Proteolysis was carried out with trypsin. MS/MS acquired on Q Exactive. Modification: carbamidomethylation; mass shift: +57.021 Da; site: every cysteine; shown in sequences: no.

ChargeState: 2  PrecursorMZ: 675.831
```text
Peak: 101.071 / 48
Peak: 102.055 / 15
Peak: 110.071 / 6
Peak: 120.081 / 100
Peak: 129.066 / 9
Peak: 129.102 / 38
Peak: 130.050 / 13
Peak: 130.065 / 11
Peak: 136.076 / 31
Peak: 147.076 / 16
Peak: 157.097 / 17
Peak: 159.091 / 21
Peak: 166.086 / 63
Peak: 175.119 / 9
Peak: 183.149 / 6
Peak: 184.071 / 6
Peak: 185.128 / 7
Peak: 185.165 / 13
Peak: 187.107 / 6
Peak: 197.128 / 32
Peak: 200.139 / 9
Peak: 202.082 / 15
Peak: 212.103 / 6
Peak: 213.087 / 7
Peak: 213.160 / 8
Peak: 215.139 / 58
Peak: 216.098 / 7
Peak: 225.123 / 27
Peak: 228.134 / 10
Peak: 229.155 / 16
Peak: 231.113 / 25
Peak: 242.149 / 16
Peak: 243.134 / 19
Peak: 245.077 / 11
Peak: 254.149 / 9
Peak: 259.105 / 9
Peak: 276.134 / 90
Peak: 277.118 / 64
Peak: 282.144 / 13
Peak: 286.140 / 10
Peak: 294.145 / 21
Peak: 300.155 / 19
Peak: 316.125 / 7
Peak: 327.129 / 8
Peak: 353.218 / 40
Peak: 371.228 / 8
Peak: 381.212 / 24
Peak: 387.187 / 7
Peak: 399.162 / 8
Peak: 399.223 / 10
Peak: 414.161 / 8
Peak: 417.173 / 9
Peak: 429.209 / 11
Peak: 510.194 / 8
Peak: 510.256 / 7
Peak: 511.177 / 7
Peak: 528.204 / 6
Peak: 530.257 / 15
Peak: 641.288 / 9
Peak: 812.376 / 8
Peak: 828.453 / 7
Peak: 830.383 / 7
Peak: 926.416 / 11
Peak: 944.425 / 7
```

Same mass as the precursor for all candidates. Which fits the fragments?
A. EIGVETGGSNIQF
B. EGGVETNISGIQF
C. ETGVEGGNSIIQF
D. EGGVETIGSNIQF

A, which is EIGVETGGSNIQF.

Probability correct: 99%
Peak labels: {"y1": 166.086, "y2": 294.145, "b2": 243.134, "b3": 300.155, "b4": 399.223, "b9": 830.383, "b10": 944.425, "y2-H2O": 276.134, "y2-NH3": 277.118, "b2-H2O": 225.123, "b3-H2O": 282.144, "b4-H2O": 381.212, "b5-H2O": 510.256, "b9-H2O": 812.376, "b10-H2O": 926.416, "a1": 102.055, "a2": 215.139, "a4": 371.228, "internal-GV-CO": 129.102, "internal-GV": 157.097, "internal-SN-H2O": 184.071, "internal-NI-CO": 200.139, "internal-SN": 202.082, "internal-TGG": 216.098, "internal-NI": 228.134, "internal-IQ": 242.149, "internal-GSN": 259.105, "internal-GVE": 286.140, "internal-GGSN": 316.125, "internal-GVET": 387.187, "imm(Q)": 101.071, "imm(F)": 120.081}